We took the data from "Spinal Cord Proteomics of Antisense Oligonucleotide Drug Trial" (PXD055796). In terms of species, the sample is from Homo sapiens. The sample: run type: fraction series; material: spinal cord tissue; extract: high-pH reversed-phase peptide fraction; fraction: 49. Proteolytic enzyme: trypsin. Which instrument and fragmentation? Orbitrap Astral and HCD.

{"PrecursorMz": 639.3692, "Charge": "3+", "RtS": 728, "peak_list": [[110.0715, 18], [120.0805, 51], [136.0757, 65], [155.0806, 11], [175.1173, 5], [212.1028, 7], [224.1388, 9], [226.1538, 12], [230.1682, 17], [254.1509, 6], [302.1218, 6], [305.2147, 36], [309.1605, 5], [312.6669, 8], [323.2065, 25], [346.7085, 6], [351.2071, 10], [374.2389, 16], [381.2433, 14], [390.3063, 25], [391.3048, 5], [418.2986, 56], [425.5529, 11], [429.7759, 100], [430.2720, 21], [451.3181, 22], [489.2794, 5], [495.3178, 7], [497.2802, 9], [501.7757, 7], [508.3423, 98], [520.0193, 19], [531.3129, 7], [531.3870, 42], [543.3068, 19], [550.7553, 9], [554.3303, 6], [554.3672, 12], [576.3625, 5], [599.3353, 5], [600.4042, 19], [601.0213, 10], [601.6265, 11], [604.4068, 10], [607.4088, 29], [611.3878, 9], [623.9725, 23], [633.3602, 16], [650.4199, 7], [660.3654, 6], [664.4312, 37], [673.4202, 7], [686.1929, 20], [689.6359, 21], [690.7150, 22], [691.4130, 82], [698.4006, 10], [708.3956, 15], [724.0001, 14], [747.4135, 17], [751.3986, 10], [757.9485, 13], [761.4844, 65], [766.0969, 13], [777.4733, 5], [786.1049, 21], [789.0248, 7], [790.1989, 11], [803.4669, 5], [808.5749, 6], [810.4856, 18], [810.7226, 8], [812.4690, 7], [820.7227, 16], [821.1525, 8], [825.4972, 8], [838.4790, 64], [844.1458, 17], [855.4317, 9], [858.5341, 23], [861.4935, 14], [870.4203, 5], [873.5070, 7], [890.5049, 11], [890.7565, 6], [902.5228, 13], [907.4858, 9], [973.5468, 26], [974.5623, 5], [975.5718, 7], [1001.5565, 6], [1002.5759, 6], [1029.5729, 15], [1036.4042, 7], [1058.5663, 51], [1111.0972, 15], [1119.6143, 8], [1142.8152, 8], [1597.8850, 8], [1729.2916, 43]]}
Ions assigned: 120.0805 = Imm-F | 136.0757 = Imm-Y | 155.0806 = internal-GP | 254.1509 = internal-PGV | 305.2147 = cleaved tag | 381.2433 = y5²⁺ | 390.3063 = a1 | 418.2986 = b1 | 429.7759 = y6²⁺ | 451.3181 = y1 | 508.3423 = y2 | 531.3870 = b2 | 607.4088 = y3 | 633.3602 = p-H2O³⁺ | 664.4312 = y4 | 691.4130 = b3 | 761.4844 = y5 | 810.4856 = a4 | 838.4790 = b4 | 858.5341 = y6 | 973.5468 = a5 | 1001.5565 = b5 | 1058.5663 = b6
Best hit: [TMTpro]-ILC[Carbamidomethyl]FYGPPGVGK[TMTpro] [almost certain, 99%]
Modifications: a TMTpro tag on the N-terminus, carbamidomethylation on C3 and a TMTpro tag on K12
Molecular formula: C78[13C]14H144N16[15N]4O21S
Theoretical neutral mass: 1915.0887 Da
Precursor mass error: -1.5 ppm
Backbone bonds with an ion: 11 of 11
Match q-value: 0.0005
Organism: Homo sapiens
Observed mass: 1915.086 Da